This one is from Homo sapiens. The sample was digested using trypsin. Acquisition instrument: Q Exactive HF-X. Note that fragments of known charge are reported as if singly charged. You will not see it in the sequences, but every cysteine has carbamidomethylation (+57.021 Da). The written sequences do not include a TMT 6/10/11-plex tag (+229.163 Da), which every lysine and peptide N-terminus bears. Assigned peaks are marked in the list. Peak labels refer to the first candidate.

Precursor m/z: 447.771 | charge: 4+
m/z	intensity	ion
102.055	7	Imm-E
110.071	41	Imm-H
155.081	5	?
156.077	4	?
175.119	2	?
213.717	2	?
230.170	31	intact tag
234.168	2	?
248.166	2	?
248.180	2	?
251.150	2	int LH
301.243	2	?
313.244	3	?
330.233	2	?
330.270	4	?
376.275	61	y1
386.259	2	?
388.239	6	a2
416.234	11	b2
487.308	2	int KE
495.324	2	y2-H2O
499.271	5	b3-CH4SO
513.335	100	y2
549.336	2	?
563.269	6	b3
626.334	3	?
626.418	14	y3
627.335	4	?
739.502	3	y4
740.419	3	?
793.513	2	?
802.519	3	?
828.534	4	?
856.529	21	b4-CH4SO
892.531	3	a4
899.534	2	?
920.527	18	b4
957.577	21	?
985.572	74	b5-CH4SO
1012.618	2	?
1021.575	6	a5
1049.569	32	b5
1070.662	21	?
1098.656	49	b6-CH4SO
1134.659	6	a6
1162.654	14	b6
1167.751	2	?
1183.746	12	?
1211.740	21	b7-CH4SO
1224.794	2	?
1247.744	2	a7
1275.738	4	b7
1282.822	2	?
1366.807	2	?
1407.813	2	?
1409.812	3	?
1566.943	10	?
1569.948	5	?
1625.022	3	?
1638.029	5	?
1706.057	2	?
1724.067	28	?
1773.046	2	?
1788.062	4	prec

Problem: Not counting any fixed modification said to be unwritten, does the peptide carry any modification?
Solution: Yes. Modification entry: oxidation on M3.

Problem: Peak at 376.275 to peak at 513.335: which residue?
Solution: Observed 137.060, residue mass 137.059, matched to histidine (H).

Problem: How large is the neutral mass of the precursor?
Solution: 1787.055 Da, from (m/z − 1.00728) × 4.

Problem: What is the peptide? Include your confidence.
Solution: GEM(+15.99)KELLHK (confidence 0.99)

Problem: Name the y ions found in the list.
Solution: y1, y2, y3 and y4.

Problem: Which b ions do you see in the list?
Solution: b2, b3, b4, b5, b6 and b7.